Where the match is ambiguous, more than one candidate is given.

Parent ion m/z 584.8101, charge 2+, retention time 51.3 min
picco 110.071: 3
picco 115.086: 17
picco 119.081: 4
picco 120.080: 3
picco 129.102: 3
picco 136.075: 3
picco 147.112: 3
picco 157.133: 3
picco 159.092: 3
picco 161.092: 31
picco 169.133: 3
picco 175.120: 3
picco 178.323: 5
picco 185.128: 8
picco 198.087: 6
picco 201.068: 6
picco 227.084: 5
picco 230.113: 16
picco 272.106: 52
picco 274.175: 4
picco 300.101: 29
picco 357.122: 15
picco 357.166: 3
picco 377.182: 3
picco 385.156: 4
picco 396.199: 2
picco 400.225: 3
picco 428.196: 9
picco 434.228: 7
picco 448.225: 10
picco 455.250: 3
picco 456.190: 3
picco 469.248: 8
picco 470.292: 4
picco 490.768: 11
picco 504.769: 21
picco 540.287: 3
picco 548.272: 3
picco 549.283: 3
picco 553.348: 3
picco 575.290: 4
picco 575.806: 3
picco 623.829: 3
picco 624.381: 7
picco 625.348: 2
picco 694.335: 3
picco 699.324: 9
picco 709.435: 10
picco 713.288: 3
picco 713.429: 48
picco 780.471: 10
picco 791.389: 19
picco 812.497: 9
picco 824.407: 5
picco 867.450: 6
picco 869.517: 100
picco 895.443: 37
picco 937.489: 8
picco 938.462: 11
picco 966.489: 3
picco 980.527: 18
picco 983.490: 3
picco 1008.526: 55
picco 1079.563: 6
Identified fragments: y2 +AA at 161.092, y3 +I at 274.175, y5 +PV at 470.292, y7 +SR at 713.429, y8 +V at 812.497, y9 +G at 869.517, b2 +AC(nem) at 300.101, b3 +G at 357.122, b4 +V at 456.190, b6 +SR at 699.324, b8 +PV at 895.443, b8^2+ at 448.225, b9 +I at 1008.526, b9^2+ at 504.769, b10 +A at 1079.563, b10^2+ at 540.287, a2 at 272.106, a4 at 428.196, a8 at 867.450, a9 at 980.527, precursor-H2O^2+ at 575.806, int IA-CO at 157.133, int IA at 185.128, int C(nem)GV at 385.156
Peptide call: AC(nem)GVSRPVIAA (confident, 99%)
Chemical formula: C50H85N15O15S | Mass error: -1.2 ppm | Share of listed intensity explained: 69% | Bonds covered: 7 of 10 | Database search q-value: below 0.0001 | Specificity: one end was not made by the enzyme | Order not shown by the fragments: A1-C2, S5-R6, P7-V8

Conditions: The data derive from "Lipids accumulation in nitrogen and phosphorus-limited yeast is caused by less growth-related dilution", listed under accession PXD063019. The study's record names Yarrowia lipolytica and Rhodotorula toruloides. The sample: strain: IFO0880; material: cells; method: label-free data-dependent acquisition, Orbitrap Fusion Lumos. Digestion protease: trypsin. Fragmentation: HCD.